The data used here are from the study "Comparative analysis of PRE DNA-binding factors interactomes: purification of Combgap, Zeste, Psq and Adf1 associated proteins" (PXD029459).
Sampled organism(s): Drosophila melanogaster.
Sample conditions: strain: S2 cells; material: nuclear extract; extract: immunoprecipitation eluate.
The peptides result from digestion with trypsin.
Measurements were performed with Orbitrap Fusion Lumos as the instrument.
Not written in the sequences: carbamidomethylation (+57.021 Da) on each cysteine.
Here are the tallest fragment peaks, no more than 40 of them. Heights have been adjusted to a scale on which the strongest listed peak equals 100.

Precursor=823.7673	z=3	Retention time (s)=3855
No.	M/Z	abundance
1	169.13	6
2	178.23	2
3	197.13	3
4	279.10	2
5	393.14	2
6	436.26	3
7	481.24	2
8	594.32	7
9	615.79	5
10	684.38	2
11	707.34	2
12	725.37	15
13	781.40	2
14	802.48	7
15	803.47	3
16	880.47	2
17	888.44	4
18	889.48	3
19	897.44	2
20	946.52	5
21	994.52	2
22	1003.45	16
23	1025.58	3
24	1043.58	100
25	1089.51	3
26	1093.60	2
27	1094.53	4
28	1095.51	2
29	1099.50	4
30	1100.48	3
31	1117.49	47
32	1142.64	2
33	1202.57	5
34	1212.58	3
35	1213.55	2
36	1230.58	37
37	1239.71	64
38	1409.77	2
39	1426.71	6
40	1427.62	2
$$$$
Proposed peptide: HTIELMYDNIPVPGSPFVVNVK (99%)
Calculated monoisotopic mass: 2468.2774 Da
Precursor error: +1.1 ppm
Explained intensity: 90%
Bond coverage: 11 of 21
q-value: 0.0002
Protein match: Filamin-A (cher, Q9VEN1)
Neutral mass: 2468.280 Da
Fragment assignments: 169.13 -> int PV-28, 197.13 -> int PV, 279.10 -> int YD, 393.14 -> int YDN, 436.26 -> y8-18^2+, 481.24 -> b4, 594.32 -> b5, 615.79 -> b10^2+, 707.34 -> b6-18, 725.37 -> b6, 802.48 -> y7, 888.44 -> b7, 946.52 -> y9, 1003.45 -> b8, 1025.58 -> y10-18, 1043.58 -> y10, 1099.50 -> b9-18, 1100.48 -> b9-17, 1117.49 -> b9, 1142.64 -> y11, 1212.58 -> b10-18, 1213.55 -> b10-17, 1230.58 -> b10, 1239.71 -> y12, 1426.71 -> b12